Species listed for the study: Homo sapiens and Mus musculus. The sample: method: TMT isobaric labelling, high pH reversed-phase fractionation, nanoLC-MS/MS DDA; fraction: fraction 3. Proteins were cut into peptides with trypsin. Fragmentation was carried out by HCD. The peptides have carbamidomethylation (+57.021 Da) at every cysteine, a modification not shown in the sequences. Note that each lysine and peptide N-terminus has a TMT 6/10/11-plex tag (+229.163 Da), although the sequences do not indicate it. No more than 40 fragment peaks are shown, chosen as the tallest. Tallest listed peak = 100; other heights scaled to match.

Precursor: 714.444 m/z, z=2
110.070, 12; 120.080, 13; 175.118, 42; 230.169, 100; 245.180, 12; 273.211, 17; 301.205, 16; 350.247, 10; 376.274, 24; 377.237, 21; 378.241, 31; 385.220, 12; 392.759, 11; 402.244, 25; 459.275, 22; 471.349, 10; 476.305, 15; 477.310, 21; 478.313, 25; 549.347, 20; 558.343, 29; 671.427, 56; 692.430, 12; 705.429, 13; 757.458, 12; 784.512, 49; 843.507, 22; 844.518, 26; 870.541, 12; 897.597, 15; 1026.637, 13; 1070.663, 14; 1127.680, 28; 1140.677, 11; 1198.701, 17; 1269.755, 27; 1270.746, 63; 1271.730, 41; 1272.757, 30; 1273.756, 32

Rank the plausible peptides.
AGTVILLENLR
Match confidence: high, 99%

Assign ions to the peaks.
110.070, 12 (?); 120.080, 13 (?); 175.118, 42 (y1); 230.169, 100 (intact tag); 245.180, 12 (?); 273.211, 17 (a1); 301.205, 16 (b1); 350.247, 10 (?); 376.274, 24 (?); 377.237, 21 (?); 378.241, 31 (?); 385.220, 12 (y3-NH3); 392.759, 11 (?); 402.244, 25 (y3); 459.275, 22 (b3); 471.349, 10 (?); 476.305, 15 (y8-H2O++); 477.310, 21 (?); 478.313, 25 (?); 549.347, 20 (?); 558.343, 29 (b4); 671.427, 56 (b5); 692.430, 12 (?); 705.429, 13 (precursor-H2O++); 757.458, 12 (y6); 784.512, 49 (b6); 843.507, 22 (?); 844.518, 26 (?); 870.541, 12 (y7); 897.597, 15 (b7); 1026.637, 13 (b8); 1070.663, 14 (y9); 1127.680, 28 (y10); 1140.677, 11 (b9); 1198.701, 17 (?); 1269.755, 27 (?); 1270.746, 63 (?); 1271.730, 41 (?); 1272.757, 30 (?); 1273.756, 32 (?)

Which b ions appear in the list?
b1, b3, b4, b5, b6, b7, b8 and b9.

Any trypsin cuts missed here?
None present.

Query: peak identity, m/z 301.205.
Peak at m/z 301.205, assigned b1: the first residue (A), charge 1+.

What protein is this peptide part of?
Phosphoglycerate kinase 1 (Pgk1, P09411, Mus musculus), residues 113 to 123.